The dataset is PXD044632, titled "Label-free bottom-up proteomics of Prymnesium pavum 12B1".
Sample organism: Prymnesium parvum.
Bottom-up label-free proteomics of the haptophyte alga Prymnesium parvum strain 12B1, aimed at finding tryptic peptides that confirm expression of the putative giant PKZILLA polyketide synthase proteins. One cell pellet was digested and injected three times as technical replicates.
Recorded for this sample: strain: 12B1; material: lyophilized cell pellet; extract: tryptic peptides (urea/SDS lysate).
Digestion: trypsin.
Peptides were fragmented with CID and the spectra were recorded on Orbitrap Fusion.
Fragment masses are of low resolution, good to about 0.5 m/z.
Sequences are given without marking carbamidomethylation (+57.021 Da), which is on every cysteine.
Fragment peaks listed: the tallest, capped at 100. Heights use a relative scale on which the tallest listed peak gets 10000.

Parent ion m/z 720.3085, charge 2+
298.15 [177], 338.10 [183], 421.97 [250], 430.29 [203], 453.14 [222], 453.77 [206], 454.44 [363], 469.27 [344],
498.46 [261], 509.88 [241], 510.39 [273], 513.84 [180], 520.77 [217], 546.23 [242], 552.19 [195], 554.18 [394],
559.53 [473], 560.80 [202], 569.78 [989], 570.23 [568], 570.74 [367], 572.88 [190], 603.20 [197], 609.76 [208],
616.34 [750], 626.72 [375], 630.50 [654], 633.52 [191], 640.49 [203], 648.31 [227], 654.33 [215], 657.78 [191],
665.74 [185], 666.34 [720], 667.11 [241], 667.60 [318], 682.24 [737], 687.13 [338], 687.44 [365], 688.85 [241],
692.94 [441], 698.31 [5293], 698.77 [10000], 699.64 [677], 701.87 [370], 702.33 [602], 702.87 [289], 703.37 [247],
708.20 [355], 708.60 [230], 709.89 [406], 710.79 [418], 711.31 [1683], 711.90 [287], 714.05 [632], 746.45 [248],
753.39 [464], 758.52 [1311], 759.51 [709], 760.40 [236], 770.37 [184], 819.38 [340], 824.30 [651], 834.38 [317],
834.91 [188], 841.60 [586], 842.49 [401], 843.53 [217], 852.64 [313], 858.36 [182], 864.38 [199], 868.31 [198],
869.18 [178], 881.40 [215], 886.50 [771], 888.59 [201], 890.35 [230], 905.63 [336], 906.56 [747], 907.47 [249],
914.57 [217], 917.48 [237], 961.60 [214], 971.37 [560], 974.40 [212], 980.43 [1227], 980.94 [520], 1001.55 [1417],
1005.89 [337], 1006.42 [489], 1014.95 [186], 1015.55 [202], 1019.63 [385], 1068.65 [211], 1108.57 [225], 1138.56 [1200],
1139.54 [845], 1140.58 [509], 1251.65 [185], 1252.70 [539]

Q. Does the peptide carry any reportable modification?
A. Yes, the peptide carries formylation on the N-terminus.

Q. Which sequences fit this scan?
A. [+27.9949]-LCHDQAAFMYR, 0.85

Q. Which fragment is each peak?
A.
469.27: y3
616.34: y4
687.44: y5
758.52: y6
886.50: y7
1001.55: y8
1138.56: y9
569.78: y9++
554.18: b4
682.24: b5
753.39: b6
824.30: b7
971.37: b8
711.31: prec-H2O++
759.51: y6 isotope
1139.54: y9 isotope

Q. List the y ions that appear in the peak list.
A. y3, y4, y5, y6, y7, y8 and y9.

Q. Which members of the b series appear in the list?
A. b4, b5, b6, b7 and b8.

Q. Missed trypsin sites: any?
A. None were missed.

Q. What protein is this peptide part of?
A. ShKT domain-containing protein (AB1Y20_023137, A0AB34JDI6), residues 228 to 238.